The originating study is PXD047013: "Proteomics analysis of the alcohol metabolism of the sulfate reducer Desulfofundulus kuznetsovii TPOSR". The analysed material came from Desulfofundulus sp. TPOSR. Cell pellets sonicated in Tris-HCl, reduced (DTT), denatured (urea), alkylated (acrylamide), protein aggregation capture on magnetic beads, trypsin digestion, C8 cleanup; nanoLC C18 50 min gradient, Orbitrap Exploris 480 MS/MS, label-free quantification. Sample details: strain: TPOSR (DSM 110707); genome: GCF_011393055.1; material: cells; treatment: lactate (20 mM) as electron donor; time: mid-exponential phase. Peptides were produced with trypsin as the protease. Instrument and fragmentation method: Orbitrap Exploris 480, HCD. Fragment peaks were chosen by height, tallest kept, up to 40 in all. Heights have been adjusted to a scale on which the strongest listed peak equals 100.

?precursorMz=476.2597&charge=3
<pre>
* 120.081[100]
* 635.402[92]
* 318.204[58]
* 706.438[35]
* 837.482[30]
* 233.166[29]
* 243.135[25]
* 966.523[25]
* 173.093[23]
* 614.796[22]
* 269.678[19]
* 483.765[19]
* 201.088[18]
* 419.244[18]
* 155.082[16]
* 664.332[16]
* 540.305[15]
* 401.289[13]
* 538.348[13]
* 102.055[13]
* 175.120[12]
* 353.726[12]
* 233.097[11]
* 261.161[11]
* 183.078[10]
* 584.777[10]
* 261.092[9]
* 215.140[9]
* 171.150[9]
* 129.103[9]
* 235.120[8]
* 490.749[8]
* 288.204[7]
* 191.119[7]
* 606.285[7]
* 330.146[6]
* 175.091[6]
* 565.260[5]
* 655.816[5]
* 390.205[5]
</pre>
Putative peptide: EAFLEMAPHIIR
Reliability: 99%
Alternative assignments: nothing close
Mods: none
Molecular formula: C65H103N17O17S
Calculated mass: 1425.7439 Da
Share of listed intensity explained: 84%
Bond coverage: 10 of 11
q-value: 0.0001
Protein match: Histidinol dehydrogenase (hisD, A0A1M6IUS5)
Location: 396-407
Neutral mass: 1425.757 Da
Stretches of unproven order: E1-A2
Peak annotations:
<pre>
* 120.081[100] (immonium F)
* 635.402[92] (y5)
* 318.204[58] (y5^2+)
* 706.438[35] (y6)
* 837.482[30] (y7)
* 233.166[29] (internal-FL-28)
* 243.135[25] (internal-LE)
* 966.523[25] (y8)
* 173.093[23] (a2)
* 614.796[22] (unknown)
* 269.678[19] (y4^2+)
* 483.765[19] (y8^2+)
* 201.088[18] (b2)
* 419.244[18] (y7^2+)
* 155.082[16] (unknown)
* 664.332[16] (unknown)
* 540.305[15] (y9^2+)
* 401.289[13] (y3)
* 538.348[13] (y4)
* 102.055[13] (a1)
* 175.120[12] (y1)
* 353.726[12] (y6^2+)
* 233.097[11] (internal-EM-28)
* 261.161[11] (internal-FL)
* 183.078[10] (b2-18)
* 584.777[10] (unknown)
* 261.092[9] (internal-EM)
* 215.140[9] (internal-LE-28)
* 171.150[9] (unknown)
* 129.103[9] (unknown)
* 235.120[8] (internal-PH)
* 490.749[8] (unknown)
* 288.204[7] (y2)
* 191.119[7] (unknown)
* 606.285[7] (unknown)
* 330.146[6] (b3-18)
* 175.091[6] (unknown)
* 565.260[5] (unknown)
* 655.816[5] (unknown)
* 390.205[5] (internal-FLE)
</pre>